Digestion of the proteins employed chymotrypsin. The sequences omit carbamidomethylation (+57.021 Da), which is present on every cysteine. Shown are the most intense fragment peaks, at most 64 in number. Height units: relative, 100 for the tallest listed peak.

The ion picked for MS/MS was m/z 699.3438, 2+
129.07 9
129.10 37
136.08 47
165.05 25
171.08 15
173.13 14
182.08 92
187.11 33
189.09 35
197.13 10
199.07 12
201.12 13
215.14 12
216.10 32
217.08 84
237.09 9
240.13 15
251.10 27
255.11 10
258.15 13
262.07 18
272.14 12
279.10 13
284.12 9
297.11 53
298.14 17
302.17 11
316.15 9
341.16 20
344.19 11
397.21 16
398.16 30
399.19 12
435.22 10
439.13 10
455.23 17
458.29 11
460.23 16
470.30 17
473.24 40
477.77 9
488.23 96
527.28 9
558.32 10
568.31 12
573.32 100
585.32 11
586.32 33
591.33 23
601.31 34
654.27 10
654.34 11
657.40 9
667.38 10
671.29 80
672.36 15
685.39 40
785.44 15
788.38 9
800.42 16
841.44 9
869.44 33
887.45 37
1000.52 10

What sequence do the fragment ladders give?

Charge 2+ and m/z 699.3438 put the neutral mass of the precursor at 1396.673 Da.

Series: y; read from: C-terminus; start: water plus a proton (19.018):
y1 182.08: +163.06 = Y
y2 297.11: +115.03 = D
y3 398.16: +101.05 = T
Last y -> MH+ (whole peptide): 999.52 = an unread stretch

Take a proton (1.007) as the start and read the b series from the N-terminus:
b2 216.10: +215.09 = possibly N + T, or Q + S
b3 344.19: +128.09 = K
b4 473.24: +129.05 = E
b5 586.32: +113.08 = L/I
b6 685.39: +99.07 = V
b7 800.42: +115.03 = D
b8 887.45: +87.03 = S
b9 1000.52: +113.07 = L/I
(MH+ - H2O) less the final b ion: 379.15 = an unread stretch

Result: [gap 215.09]KELVDSLTDY, incomplete where a mass is shown. Mass does not tell L from I, so L stands for either.

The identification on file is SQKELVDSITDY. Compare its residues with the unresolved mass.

The gap of 215.09 is SQ, calculated 215.091.
Its calculated mass is 1396.672 Da, and the precursor gives 1396.673.

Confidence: 99%
Peaks accounted for:
- y1, 182.08
- y2, 297.11
- y3, 398.16
- b2, 216.10
- b3, 344.19
- b4, 473.24
- b5, 586.32
- b6, 685.39
- b7, 800.42
- b8, 887.45
- b9, 1000.52
- y2-H2O, 279.10
- b2-NH3, 199.07
- b4-H2O, 455.23
- b5-H2O, 568.31
- b6-H2O, 667.38
- b8-H2O, 869.44
- b8-H2O(2+), 435.22
- a5, 558.32
- a6, 657.40
- int. DSI-H2O, 298.14
- int. SIT, 302.17
- int. DSI, 316.15
- int. KELV, 470.30
- Y immonium, 136.08